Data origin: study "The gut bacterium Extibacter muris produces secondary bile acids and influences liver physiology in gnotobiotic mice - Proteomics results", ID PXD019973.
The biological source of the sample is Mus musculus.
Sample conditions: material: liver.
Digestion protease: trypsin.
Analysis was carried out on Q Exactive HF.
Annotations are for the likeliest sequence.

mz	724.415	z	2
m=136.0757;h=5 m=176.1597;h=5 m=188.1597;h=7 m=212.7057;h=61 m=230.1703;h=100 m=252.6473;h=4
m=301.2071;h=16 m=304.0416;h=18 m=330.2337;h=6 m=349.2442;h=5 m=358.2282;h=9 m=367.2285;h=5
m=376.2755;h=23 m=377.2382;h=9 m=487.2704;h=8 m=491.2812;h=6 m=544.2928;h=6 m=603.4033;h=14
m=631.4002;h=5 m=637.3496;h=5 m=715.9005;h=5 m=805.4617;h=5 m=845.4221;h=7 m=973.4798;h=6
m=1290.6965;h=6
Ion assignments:
tag ion 230.1703
a1 330.2337
b1 358.2282
y1 376.2755
b2 487.2704
b3 544.2928
y3 603.4033
precursor-NH3²⁺ 715.9005
y5 805.4617
b6 845.4221
b7 973.4798
ID: [TMT6plex]-QEGVSN[Deamidated]QVK[TMT6plex], probability 98%
Elemental formula: C56[13C]8H108N14[15N]2O21
Theoretical neutral mass: 1446.8084 Da
Explained intensity: 55%
Cleavages seen: 7 of 8
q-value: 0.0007
Precursor neutral mass: 1446.815 Da